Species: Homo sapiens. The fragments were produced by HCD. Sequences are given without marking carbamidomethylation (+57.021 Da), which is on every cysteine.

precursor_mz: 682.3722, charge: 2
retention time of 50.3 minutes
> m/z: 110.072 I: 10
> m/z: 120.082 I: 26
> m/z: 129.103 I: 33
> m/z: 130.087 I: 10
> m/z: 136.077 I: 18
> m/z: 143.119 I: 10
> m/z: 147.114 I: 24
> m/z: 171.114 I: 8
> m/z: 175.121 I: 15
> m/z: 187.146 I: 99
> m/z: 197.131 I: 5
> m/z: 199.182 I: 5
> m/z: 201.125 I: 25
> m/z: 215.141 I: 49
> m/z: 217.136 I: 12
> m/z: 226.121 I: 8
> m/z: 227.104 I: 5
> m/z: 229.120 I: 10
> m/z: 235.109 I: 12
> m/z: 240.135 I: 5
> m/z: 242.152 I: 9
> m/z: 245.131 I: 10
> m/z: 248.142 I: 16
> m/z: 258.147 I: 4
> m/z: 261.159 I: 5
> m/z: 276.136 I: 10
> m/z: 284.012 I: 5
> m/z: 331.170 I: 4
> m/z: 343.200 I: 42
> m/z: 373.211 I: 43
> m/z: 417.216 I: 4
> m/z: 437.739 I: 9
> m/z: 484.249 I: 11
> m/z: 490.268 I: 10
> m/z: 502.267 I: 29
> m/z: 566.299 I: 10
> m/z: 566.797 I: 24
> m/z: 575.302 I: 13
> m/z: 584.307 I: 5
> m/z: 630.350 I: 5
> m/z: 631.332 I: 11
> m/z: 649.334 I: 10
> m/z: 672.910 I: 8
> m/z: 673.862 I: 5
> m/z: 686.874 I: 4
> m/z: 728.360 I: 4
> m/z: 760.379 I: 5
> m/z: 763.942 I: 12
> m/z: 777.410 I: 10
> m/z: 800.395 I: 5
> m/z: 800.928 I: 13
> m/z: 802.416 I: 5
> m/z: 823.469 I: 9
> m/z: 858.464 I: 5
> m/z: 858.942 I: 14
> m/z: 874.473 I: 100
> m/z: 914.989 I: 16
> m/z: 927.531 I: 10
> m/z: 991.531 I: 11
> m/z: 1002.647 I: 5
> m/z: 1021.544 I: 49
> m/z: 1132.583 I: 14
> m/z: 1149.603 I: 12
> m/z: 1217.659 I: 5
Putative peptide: TLQFPFKEPEK
Confidence in the match: almost certain, 99%
Close rivals: none found
Precursor error: +8.4 ppm
Intensity explained: 71%
Taxon: Homo sapiens
Precursor neutral mass: 1362.730 Da
Order taken from the database: T1-L2, K7-E8, P9-E10
Peak labels:
* 120.082 = imm(F)
* 129.103 = y1-H2O
* 130.087 = y1-NH3
* 147.114 = y1
* 187.146 = a2
* 197.131 = b2-H2O
* 215.141 = b2
* 217.136 = FP-CO internal
* 227.104 = EP internal
* 242.152 = LQ internal
* 245.131 = FP internal
* 248.142 = QF-CO internal
* 258.147 = y2-H2O
* 276.136 = QF internal
* 343.200 = b3
* 373.211 = y3
* 437.739 = y7++
* 484.249 = y4-H2O
* 490.268 = b4
* 502.267 = y8-H2O++
* 566.299 = y9-H2O++
* 566.797 = y9-NH3++
* 575.302 = y9++
* 630.350 = y5
* 673.862 = prec-NH3++
* 777.410 = y6
* 874.473 = y7
* 991.531 = b8
* 1021.544 = y8
* 1132.583 = y9-NH3
* 1149.603 = y9